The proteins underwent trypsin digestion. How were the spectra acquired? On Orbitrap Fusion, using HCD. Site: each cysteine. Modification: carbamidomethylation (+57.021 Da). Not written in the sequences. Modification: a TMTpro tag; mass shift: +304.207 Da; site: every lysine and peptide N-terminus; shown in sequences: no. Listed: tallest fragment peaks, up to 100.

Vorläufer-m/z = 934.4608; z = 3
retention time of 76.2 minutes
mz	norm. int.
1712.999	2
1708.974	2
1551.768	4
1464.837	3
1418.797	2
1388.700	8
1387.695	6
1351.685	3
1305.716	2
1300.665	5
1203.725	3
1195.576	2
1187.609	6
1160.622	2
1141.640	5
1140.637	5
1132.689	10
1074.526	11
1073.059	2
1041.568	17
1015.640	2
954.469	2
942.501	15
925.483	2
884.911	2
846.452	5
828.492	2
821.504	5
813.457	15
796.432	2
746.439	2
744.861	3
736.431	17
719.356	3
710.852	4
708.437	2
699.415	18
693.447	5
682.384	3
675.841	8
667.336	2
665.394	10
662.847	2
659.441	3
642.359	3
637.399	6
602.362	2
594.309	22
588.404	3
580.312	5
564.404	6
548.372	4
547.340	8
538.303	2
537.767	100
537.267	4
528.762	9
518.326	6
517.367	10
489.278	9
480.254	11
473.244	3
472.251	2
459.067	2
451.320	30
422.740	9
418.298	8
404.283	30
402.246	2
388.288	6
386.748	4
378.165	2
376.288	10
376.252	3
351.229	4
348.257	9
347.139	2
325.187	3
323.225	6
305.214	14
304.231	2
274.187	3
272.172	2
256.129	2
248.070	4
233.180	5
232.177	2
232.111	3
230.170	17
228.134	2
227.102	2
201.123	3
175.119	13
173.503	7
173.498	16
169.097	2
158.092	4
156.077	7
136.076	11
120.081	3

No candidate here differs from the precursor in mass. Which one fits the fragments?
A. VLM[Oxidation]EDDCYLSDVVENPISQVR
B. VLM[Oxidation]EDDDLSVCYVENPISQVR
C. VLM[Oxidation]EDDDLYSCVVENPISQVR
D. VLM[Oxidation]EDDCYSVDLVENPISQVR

Option C, VLM[Oxidation]EDDDLYSCVVENPISQVR. Matched b and y ions stand at 12 for A, 11 for B, 14 for C and 11 for D.

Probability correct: 0.99
Peaks accounted for:
136.076  imm Y
158.092  y1-NH3
175.119  y1
274.187  y2
305.214  tag ion
325.187  int NPI
347.139  int SCV
376.288  a1
402.246  y3
404.283  b1
472.251  y4-NH3
489.278  y4
517.367  b2
602.362  y5
682.384  y6-NH3
699.415  y6
796.432  y7-NH3
813.457  y7
942.501  y8
1041.568  y9
1074.526  b7-CH4SO
1140.637  y10
1141.640  y10 isotope
1187.609  b8-CH4SO
1300.665  y11
1387.695  y12
1388.700  y12 isotope